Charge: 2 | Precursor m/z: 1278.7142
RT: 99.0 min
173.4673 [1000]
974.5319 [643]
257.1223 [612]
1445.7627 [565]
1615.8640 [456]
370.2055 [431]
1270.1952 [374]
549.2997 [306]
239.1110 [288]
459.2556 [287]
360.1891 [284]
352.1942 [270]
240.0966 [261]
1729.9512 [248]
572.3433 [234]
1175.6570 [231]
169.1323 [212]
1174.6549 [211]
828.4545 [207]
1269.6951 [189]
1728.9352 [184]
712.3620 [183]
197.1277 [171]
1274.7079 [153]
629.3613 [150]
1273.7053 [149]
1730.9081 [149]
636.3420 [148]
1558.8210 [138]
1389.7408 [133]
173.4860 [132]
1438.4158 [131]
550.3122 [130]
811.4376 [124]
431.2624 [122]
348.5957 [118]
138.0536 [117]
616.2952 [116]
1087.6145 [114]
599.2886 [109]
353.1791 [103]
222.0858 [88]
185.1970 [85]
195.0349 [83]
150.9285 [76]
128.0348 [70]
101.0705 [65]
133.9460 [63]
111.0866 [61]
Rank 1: QQIPVYVIGIGDVSLPQLNYIAR
Confidence: probable, 90%
Molecular formula: C118H190N30O33; Calculated mass: 2555.4112 Da; Precursor error: +1.1 ppm; Share of listed intensity explained: 72%; Bonds covered: 10 of 22; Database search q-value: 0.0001; Source protein: Collagen alpha-6(VI) chain (H4Q32_017381, A0ABQ8LZM1); Position in protein: 1239-1261; Protein's organism: Labeo rohita; Order not shown by the fragments: P4-V7, G9-I10, G11-D12, P16-L18, N19-R23
Fragment ions: 636.3420 (y5); 974.5319 (y8); 1087.6145 (y9); 1174.6549 (y10); 1273.7053 (y11); 1445.7627 (y13); 1615.8640 (y15); 1728.9352 (y16); 257.1223 (b2); 370.2055 (b3); 828.4545 (b7); 239.1110 (b2-H2O); 240.0966 (b2-NH3); 352.1942 (b3-H2O); 353.1791 (b3-NH3); 549.2997 (b5-NH3); 712.3620 (b6-NH3); 101.0705 (a1); 1269.6951 (precursor-H2O++); 1270.1952 (precursor-NH3++); 169.1323 (int(PV-CO)); 197.1277 (int(PV)); 360.1891 (int(PVY)); 459.2556 (int(PVYV)); 572.3433 (int(PVYVI)); 629.3613 (int(PVYVIG)); 1175.6570 (y10 M+1); 1274.7079 (y11 M+1); 1729.9512 (y16 M+1)

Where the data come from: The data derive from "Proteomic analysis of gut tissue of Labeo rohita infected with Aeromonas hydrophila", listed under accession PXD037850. Derived from Labeo rohita. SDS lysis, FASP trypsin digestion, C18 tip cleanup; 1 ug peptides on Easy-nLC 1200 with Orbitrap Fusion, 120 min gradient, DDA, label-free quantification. The sample: material: intestine tissue; treatment: vehicle (PBS injection); time: 48 hours post infection. enzyme=trypsin. Spectra were acquired by HCD fragmentation; the instrument was Orbitrap Fusion.